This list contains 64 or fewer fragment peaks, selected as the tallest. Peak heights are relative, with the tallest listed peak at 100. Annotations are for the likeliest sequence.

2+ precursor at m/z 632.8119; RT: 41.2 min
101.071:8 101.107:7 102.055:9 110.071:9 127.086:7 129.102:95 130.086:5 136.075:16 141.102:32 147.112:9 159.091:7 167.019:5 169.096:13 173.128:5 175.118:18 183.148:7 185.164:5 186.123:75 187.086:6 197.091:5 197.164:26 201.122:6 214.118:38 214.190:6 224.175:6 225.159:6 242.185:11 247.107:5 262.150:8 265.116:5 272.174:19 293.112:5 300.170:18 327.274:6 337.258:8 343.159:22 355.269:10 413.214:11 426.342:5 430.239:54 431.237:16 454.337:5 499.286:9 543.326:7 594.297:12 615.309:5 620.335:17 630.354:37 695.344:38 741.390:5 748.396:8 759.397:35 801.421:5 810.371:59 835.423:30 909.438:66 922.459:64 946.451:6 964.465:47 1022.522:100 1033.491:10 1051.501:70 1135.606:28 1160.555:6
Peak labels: 175.118 -> y1, 262.150 -> y2, 430.239 -> y4, 543.326 -> y5, 630.354 -> y6, 759.397 -> y7, 922.459 -> y8, 1051.501 -> y9, 214.118 -> b2, 343.159 -> b3, 413.214 -> y4-NH3, 741.390 -> y7-H2O, 1033.491 -> y9-H2O, 197.091 -> b2-NH3, 186.123 -> a2, 102.055 -> imm(E), 136.075 -> imm(Y)
Assignment: NVEYESIPASR (prob. 99%)
Modifications: none; Calculated mass: 1263.6095 Da; Mass error: -0.2 ppm; Explained intensity: 37%; Source protein: tRNA-(MS[2]IO[6]A)-hydroxylase (VC_1910, Q9KQT8); Observed mass: 1263.609 Da

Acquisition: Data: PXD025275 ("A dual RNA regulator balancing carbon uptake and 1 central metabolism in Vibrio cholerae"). Species: Vibrio cholerae O1 biovar El Tor str. N16961. Experimental condition: material: cell lysate immunoprecipitate; genotype: wild type with SPA-tagged vcdP over-expression plasmid; treatment: anti-FLAG pull-down; medium: LB; time: mid-log phase. Digestion protease: trypsin. Spectra were recorded on Q Exactive Plus using HCD fragmentation.